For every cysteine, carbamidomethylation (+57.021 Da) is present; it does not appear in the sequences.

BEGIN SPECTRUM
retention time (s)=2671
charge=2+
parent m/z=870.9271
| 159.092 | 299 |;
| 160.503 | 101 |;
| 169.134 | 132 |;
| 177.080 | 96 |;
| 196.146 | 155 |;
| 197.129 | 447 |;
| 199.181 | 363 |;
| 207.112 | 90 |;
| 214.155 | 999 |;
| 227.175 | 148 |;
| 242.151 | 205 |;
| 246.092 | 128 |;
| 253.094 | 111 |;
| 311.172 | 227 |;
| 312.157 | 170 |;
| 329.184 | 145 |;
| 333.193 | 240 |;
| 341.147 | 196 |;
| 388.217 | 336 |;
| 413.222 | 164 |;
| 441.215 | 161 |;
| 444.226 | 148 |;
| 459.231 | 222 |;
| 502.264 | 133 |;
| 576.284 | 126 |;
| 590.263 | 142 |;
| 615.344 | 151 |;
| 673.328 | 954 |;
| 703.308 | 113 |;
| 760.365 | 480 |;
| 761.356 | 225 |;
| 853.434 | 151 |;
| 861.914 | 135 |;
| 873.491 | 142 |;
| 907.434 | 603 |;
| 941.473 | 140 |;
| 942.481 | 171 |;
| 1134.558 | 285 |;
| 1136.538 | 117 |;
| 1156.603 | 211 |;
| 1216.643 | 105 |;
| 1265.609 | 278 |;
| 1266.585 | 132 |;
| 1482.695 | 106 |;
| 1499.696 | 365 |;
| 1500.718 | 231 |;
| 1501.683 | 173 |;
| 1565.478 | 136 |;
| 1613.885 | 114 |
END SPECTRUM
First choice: QISFMNIFSPNEWK [0.99]
Modified residues: none; Chemical formula: C81H117N19O22S; Theoretical neutral mass: 1739.8341 Da; Intensity explained: 58%; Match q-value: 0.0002; Measured neutral mass: 1739.840 Da
Labelled peaks:
- 159.092: W immonium
- 214.155: a_2
- 242.151: b_2
- 246.092: MN internal
- 311.172: b_3-H2O
- 312.157: b_3-NH3
- 329.184: b_3
- 333.193: y_2
- 341.147: PNE internal
- 444.226: y_3-H2O
- 459.231: b_4-NH3
- 576.284: y_4
- 590.263: b_5-NH3
- 673.328: y_5
- 760.365: y_6
- 861.914: prec-H2O^2
- 907.434: y_7
- 1134.558: y_9
- 1265.609: y_10
- 1482.695: y_12-NH3
- 1499.696: y_12

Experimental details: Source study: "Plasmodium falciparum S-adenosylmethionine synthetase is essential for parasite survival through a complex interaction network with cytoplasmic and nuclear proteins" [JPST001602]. The sample: organism: Plasmodium falciparum; strain: NF54; extract: streptavidin pull-down of biotinylated proteins; method: nanoLC-MS/MS Orbitrap Exploris 480 DDA positive mode. Protein digestion was performed with trypsin. Fragmented using HCD.